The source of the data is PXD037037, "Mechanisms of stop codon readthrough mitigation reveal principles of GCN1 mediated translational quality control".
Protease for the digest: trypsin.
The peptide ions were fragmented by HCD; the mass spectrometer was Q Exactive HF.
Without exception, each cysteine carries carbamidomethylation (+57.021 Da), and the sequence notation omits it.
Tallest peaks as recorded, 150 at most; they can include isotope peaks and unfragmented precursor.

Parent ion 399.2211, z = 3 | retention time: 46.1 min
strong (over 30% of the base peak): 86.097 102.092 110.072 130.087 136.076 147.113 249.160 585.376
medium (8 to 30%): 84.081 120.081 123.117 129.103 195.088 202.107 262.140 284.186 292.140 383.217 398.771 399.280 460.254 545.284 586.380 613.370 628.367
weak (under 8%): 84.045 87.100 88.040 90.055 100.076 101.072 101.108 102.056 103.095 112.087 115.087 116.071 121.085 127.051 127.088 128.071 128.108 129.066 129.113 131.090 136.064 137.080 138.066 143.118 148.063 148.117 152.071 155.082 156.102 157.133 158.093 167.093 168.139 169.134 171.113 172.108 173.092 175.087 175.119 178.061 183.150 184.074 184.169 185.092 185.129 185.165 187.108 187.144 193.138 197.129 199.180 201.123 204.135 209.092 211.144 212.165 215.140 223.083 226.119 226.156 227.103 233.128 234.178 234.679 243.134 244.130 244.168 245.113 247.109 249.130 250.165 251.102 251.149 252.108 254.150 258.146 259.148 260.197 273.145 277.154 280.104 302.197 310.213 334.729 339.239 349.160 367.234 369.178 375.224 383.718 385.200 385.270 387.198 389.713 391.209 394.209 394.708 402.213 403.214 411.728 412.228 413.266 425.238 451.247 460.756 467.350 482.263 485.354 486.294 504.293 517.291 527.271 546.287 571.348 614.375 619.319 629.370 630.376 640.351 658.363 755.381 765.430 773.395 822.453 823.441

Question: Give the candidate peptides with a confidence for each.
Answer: IYPGHGPVIDK (confidence 0.99)

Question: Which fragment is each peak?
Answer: [(84.081, "imm. K-NH3"), (86.097, "imm. L/I"), (87.100, "imm. L/I isotope"), (88.040, "imm. D"), (101.108, "imm. K"), (110.072, "imm. H"), (127.088, "internal-PG-CO"), (129.103, "y1-H2O+"), (130.087, "y1-NH3+"), (131.090, "y1-NH3+ isotope"), (136.076, "imm. Y"), (137.080, "imm. Y isotope"), (147.113, "y1+"), (148.117, "y1+ isotope"), (155.082, "internal-PG"), (167.093, "internal-GH-CO"), (169.134, "internal-PV-CO"), (195.088, "internal-GH"), (197.129, "internal-PV"), (244.130, "y2-H2O+"), (245.113, "y2-NH3+"), (249.160, "a2+"), (250.165, "a2+ isotope"), (252.108, "internal-GHG"), (254.150, "internal-GPV"), (259.148, "b2-H2O+"), (262.140, "y2+"), (277.154, "b2+"), (292.140, "internal-PGH"), (310.213, "internal-PVI"), (349.160, "internal-PGHG"), (367.234, "internal-GPVI"), (375.224, "y3+"), (383.217, "y7++"), (383.718, "y7++ isotope"), (391.209, "internal-HGPV"), (402.213, "b8-H2O++"), (411.728, "y8++"), (412.228, "y8++ isotope"), (425.238, "internal-PVID"), (451.247, "y9-H2O++"), (460.254, "y9++"), (460.756, "y9++ isotope"), (545.284, "internal-PGHGPV"), (546.287, "internal-PGHGPV isotope"), (571.348, "y5+"), (628.367, "y6+"), (629.370, "y6+ isotope"), (630.376, "y6+ 2nd isotope"), (765.430, "y7+"), (822.453, "y8+")]

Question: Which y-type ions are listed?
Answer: y1, y2, y3, y5, y6, y7, y8 and y9.